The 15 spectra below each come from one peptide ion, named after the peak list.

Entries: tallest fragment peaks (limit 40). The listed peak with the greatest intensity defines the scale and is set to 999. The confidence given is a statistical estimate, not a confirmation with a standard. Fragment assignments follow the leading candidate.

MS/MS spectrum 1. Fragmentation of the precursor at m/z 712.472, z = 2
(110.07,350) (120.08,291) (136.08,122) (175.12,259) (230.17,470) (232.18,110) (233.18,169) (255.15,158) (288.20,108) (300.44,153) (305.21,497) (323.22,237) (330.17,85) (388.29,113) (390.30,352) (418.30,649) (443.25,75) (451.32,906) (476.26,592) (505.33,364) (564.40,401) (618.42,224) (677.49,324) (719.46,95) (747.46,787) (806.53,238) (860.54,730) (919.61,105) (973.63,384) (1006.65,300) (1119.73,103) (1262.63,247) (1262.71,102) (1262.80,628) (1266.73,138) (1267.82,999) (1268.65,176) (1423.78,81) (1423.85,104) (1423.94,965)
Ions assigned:
451.32  y1+
564.40  y2+
677.49  y3+
806.53  y4+
919.61  y5+
1006.65  y6+
418.30  b1+
505.33  b2+
618.42  b3+
747.46  b4+
860.54  b5+
973.63  b6+
390.30  a1+
719.46  a4+
1423.94  precursor+
330.17  internal SLE
443.25  internal SLEL
305.21  tag ion
Hits:
1. [TMTpro]-LSLELLK[TMTpro] - probable
2. [TMTpro]-LSLEIIK[TMTpro] - unlikely
Formula: C54[13C]14H120N10[15N]4O17; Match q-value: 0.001

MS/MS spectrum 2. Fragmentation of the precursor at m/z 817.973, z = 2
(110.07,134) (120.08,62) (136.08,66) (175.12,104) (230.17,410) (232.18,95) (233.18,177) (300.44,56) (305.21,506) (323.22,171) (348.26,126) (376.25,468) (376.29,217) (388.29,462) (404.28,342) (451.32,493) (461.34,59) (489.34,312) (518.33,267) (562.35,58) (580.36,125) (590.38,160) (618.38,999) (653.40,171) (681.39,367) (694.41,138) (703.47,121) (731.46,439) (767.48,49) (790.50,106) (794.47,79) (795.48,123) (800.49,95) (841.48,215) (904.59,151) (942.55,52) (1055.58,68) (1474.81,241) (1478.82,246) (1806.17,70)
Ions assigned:
451.32  y1+
580.36  y2+
694.41  y3+
841.48  y4+
404.28  b1+
518.33  b2+
681.39  b3+
794.47  b4+
1055.58  b6+
562.35  y2-H2O+
376.29  a1+
653.40  a3+
120.08  imm(F)
136.08  imm(Y)
305.21  tag ion
Hits:
1. [TMTpro]-VNYIFNEK[TMTpro] - confident
Formula: C64[13C]14H121N13[15N]4O20; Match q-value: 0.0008

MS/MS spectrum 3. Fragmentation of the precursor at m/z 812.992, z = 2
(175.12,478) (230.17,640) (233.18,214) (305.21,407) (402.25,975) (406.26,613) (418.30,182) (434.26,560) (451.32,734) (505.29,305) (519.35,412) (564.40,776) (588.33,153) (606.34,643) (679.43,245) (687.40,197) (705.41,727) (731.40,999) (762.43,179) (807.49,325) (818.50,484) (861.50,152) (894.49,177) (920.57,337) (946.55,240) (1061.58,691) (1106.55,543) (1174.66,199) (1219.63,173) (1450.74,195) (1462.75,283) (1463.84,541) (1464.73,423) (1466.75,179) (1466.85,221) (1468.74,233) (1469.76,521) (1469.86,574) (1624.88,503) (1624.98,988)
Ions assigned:
451.32  y1+
564.40  y2+
679.43  y3+
807.49  y4+
920.57  y5+
434.26  b1+
505.29  b2+
606.34  b3+
705.41  b4+
818.50  b5+
946.55  b6+
1061.58  b7+
1174.66  b8+
588.33  b3-H2O+
687.40  b4-H2O+
406.26  a1+
1624.98  precursor+
305.21  tag ion
Hits:
1. [TMTpro]-EATVIQDLK[TMTpro] - confident
Formula: C60[13C]14H127N13[15N]4O22; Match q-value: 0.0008

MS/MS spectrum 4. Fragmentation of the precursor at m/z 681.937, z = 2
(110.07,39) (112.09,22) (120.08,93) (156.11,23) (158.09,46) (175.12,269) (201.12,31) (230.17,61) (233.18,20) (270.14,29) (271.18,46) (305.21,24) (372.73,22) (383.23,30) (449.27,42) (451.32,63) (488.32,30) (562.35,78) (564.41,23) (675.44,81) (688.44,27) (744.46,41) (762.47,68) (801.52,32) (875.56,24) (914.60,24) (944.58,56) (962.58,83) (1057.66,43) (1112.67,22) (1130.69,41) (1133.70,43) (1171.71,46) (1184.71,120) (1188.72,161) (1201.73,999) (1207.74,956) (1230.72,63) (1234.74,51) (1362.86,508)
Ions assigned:
175.12  y1+
488.32  y4+
688.44  y6+
801.52  y7+
914.60  y8+
449.27  b2+
562.35  b3+
675.44  b4+
762.47  b5+
875.56  b6+
962.58  b7+
158.09  y1-NH3+
271.18  y2-NH3+
744.46  b5-H2O+
944.58  b7-H2O+
1057.66  b8-H2O+
1362.86  precursor+
112.09  imm(R-NH3)
305.21  tag ion
Hits:
1. [TMTpro]-GSILSLSLLR - confident
Formula: C55[13C]7H112N14[15N]2O17; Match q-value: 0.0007

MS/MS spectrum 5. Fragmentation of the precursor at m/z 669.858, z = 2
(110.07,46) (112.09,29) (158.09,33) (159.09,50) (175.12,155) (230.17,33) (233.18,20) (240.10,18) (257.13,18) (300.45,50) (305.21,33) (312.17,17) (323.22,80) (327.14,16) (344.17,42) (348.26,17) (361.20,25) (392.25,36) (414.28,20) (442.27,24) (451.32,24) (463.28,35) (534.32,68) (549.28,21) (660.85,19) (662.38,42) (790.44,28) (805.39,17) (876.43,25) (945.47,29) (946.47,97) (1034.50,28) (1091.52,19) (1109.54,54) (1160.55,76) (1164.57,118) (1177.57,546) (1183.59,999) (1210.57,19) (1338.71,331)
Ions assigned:
175.12  y1+
361.20  y2+
549.28  y4+
805.39  y6+
876.43  y7+
392.25  b1+
463.28  b2+
534.32  b3+
662.38  b4+
790.44  b5+
158.09  y1-NH3+
344.17  y2-NH3+
660.85  precursor-H2O++
1338.71  precursor+
112.09  imm(R-NH3)
159.09  imm(W)
305.21  tag ion
Hits:
1. [TMTpro]-SAAQQSTWR - confident
Formula: C51[13C]7H92N16[15N]2O18; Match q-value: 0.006

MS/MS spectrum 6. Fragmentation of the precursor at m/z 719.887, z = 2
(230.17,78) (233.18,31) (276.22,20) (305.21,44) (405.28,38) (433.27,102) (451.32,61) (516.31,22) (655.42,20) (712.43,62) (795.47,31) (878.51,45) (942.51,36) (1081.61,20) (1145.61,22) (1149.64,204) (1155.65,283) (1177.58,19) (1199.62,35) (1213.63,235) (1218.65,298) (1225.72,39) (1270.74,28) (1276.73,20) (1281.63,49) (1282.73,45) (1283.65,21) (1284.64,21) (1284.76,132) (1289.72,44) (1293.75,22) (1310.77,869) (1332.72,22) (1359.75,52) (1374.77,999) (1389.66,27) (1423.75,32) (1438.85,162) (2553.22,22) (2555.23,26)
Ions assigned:
451.32  y1+
655.42  y3+
712.43  y4+
433.27  b1+
795.47  y5-CH4SO+
942.51  y6-CH4SO+
516.31  b2-CH4SO+
405.28  a1+
305.21  tag ion
Hits:
1. [TMTpro]-QM[Oxidation]M[Oxidation]GGFK[TMTpro] - probable
Formula: C50[13C]14H105N11[15N]4O17S2; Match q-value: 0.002

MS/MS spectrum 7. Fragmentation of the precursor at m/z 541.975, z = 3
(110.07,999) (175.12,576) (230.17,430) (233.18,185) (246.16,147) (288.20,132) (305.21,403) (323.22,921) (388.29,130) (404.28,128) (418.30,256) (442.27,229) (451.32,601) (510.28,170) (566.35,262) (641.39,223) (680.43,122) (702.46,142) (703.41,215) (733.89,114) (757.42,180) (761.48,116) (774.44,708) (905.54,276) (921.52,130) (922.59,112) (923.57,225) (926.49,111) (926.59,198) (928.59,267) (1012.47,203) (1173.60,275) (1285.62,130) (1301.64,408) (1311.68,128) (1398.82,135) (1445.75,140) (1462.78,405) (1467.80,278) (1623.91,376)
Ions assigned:
451.32  y1+
566.35  y2+
703.41  y3+
774.44  b4+
1173.60  b7+
757.42  b4-NH3+
1623.91  precursor+
110.07  imm(H)
305.21  tag ion
Hits:
1. [TMTpro]-RTPDFHDK[TMTpro] - confident
Formula: C60[13C]14H116N16[15N]4O20; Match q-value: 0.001

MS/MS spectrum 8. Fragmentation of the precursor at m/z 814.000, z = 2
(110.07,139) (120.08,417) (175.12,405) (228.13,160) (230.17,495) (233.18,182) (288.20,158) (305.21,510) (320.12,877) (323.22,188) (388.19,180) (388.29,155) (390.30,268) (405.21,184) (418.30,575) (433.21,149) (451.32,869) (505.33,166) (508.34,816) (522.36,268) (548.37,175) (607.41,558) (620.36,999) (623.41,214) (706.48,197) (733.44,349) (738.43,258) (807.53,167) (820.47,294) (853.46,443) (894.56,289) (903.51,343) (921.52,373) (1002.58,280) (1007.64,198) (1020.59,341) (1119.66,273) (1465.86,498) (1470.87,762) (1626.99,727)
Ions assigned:
451.32  y1+
508.34  y2+
607.41  y3+
706.48  y4+
807.53  y5+
894.56  y6+
1007.64  y7+
418.30  b1+
505.33  b2+
620.36  b3+
733.44  b4+
820.47  b5+
921.52  b6+
1020.59  b7+
1119.66  b8+
903.51  b6-H2O+
1002.58  b7-H2O+
390.30  a1+
1626.99  precursor+
305.21  tag ion
Hits:
1. [TMTpro]-LSDISTVVGK[TMTpro] - confident
Formula: C60[13C]14H129N13[15N]4O22; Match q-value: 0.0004

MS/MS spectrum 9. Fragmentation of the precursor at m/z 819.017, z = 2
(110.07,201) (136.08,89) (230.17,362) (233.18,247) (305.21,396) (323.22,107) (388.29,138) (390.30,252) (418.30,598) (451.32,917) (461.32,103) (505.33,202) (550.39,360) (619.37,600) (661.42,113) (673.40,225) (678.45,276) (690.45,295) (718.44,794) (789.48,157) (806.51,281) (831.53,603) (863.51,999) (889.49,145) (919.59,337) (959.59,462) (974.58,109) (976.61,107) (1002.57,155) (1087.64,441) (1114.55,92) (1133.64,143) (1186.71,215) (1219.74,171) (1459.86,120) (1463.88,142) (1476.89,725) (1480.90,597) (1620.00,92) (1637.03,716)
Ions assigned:
451.32  y1+
550.39  y2+
678.45  y3+
806.51  y4+
919.59  y5+
1219.74  y8+
418.30  b1+
505.33  b2+
619.37  b3+
718.44  b4+
831.53  b5+
959.59  b6+
1087.64  b7+
1186.71  b8+
661.42  y3-NH3+
789.48  y4-NH3+
390.30  a1+
690.45  a4+
1637.03  precursor+
305.21  tag ion
Hits:
1. [TMTpro]-LSNVLQQVK[TMTpro] - confident
Formula: C61[13C]14H131N15[15N]4O20; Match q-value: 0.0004

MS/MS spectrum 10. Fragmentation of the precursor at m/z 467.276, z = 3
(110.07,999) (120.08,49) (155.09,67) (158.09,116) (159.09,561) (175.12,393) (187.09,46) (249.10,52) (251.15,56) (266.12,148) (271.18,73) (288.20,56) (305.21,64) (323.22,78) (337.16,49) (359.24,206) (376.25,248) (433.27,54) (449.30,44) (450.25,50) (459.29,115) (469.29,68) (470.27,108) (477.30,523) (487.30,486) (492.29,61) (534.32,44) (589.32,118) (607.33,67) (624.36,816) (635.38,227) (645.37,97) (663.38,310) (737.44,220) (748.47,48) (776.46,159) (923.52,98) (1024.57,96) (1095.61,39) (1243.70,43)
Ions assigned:
175.12  y1+
288.20  y2+
359.24  y3+
487.30  y4+
624.36  y5+
737.44  y6+
923.52  y7+
1024.57  y8+
376.25  b1+
477.30  b2+
663.38  b3+
776.46  b4+
158.09  y1-NH3+
271.18  y2-NH3+
469.29  y4-H2O+
470.27  y4-NH3+
607.33  y5-NH3+
459.29  b2-H2O+
645.37  b3-H2O+
449.30  a2+
635.38  a3+
748.47  a4+
251.15  internal LH
266.12  internal HQ
337.16  internal HQA
450.25  internal LHQA
110.07  imm(H)
159.09  imm(W)
305.21  tag ion
Hits:
1. [TMTpro]-ATWLHQALR - confident
Formula: C58[13C]7H103N17[15N]2O15; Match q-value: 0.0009

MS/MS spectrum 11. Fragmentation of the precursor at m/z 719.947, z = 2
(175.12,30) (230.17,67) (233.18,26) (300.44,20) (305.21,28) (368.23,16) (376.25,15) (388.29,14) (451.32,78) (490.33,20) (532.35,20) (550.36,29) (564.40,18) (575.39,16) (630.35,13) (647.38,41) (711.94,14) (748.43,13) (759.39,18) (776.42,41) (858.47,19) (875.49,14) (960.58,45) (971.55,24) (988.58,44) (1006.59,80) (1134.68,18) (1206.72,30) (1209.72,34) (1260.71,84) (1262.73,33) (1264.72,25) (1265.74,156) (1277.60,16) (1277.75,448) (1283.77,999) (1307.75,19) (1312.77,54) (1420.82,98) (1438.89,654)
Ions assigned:
451.32  y1+
564.40  y2+
376.25  b1+
532.35  b2+
647.38  b3+
776.42  b4+
875.49  b5+
988.58  b6+
630.35  b3-NH3+
759.39  b4-NH3+
858.47  b5-NH3+
971.55  b6-NH3+
748.43  a4+
960.58  a6+
1438.89  precursor+
305.21  tag ion
Hits:
1. [TMTpro]-ARDEVIK[TMTpro] - probable
Formula: C51[13C]14H113N13[15N]4O18; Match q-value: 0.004

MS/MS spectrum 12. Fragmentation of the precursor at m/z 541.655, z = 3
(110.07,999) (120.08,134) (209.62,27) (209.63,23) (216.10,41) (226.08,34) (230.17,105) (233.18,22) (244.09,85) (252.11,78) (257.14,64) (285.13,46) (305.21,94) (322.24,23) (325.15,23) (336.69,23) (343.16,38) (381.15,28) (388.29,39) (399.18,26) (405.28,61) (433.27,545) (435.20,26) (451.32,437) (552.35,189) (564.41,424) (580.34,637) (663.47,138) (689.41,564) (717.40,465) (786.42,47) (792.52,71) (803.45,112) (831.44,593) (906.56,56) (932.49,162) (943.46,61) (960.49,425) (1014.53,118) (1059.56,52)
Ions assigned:
451.32  y1+
564.41  y2+
663.47  y3+
792.52  y4+
906.56  y5+
433.27  b1+
580.34  b2+
717.40  b3+
831.44  b4+
960.49  b5+
1059.56  b6+
943.46  b5-NH3+
405.28  a1+
552.35  a2+
689.41  a3+
803.45  a4+
932.49  a5+
216.10  internal NE-CO
226.08  internal NE-H2O
244.09  internal NE
252.11  internal HN
257.14  internal FH-CO
285.13  internal FH
325.15  internal NEV-H2O
343.16  internal NEV
381.15  internal HNE
399.18  internal FHN
110.07  imm(H)
120.08  imm(F)
305.21  tag ion
Hits:
1. [TMTpro]-QFHNEVLK[TMTpro] - confident
Formula: C62[13C]14H121N15[15N]4O19; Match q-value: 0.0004

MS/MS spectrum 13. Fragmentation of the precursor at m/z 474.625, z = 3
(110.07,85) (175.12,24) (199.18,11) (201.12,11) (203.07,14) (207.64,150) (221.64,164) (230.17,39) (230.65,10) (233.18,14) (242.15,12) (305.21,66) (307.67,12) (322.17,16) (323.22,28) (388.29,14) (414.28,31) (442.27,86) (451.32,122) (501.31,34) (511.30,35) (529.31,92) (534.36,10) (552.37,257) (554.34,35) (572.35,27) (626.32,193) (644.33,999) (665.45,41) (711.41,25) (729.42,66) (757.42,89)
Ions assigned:
451.32  y1+
552.37  y2+
665.45  y3+
442.27  b1+
221.64  b1++
529.31  b2+
644.33  b3+
757.42  b4+
534.36  y2-H2O+
511.30  b2-H2O+
626.32  b3-H2O+
414.28  a1+
501.31  a2+
729.42  a4+
203.07  internal SD
110.07  imm(H)
305.21  tag ion
Hits:
1. [TMTpro]-HSDLITK[TMTpro] - confident
Formula: C51[13C]14H110N12[15N]4O18; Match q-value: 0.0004

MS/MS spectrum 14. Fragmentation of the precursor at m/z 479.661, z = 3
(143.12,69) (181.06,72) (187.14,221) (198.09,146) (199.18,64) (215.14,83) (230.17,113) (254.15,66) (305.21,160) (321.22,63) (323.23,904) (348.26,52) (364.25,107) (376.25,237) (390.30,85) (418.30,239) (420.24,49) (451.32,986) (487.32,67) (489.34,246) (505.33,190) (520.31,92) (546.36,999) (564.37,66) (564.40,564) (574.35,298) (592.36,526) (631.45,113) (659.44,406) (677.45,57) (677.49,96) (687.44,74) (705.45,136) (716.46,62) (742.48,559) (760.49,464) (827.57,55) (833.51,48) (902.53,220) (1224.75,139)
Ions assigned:
451.32  y1+
564.40  y2+
677.49  y3+
376.25  b1+
489.34  b2+
546.36  b3+
659.44  b4+
760.49  b5+
742.48  b5-H2O+
348.26  a1+
631.45  a4+
187.14  internal IT-CO
215.14  internal IT
305.21  tag ion
Hits:
1. [TMTpro]-ALGITLIK[TMTpro] - confident
Formula: C55[13C]14H123N11[15N]4O16; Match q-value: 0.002

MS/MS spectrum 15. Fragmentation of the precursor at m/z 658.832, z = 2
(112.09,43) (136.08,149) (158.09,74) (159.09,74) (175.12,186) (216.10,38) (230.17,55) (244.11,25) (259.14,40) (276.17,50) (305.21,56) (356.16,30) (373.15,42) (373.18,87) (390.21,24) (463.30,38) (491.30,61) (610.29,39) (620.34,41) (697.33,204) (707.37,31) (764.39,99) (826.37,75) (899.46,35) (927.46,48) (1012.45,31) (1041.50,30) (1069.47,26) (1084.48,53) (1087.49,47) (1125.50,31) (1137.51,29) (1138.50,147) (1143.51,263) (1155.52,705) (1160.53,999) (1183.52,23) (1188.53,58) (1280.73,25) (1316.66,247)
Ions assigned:
175.12  y1+
276.17  y2+
390.21  y3+
610.29  y5+
697.33  y6+
826.37  y7+
491.30  b1+
620.34  b2+
707.37  b3+
764.39  b4+
927.46  b5+
1041.50  b6+
158.09  y1-NH3+
259.14  y2-NH3+
373.18  y3-NH3+
463.30  a1+
899.46  a5+
1316.66  precursor+
112.09  imm(R-NH3)
136.08  imm(Y)
159.09  imm(W)
305.21  tag ion
Hits:
1. [TMTpro]-WESGYNTR - confident
Formula: C52[13C]7H86N14[15N]2O18; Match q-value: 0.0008

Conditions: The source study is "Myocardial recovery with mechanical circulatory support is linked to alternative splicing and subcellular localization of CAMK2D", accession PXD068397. Origin (species): Homo sapiens. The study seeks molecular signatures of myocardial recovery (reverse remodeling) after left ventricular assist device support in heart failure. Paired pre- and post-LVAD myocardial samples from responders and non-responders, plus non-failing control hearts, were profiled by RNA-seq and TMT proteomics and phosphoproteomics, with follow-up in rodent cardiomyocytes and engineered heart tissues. Heart tissue reduced/alkylated (TCEP, chloroacetamide), SP3 Lys-C/trypsin digestion, TiO2 then Fe-NTA phosphopeptide enrichment, TMTpro labelling, high-pH reversed-phase fractionation into 12 fractions, nanoLC C18 on Q Exactive HF-X, DDA top15 HCD. The proteins underwent trypsin digestion. Run on Q Exactive HF-X. Charge deconvolution was applied to those fragments whose charge was readable.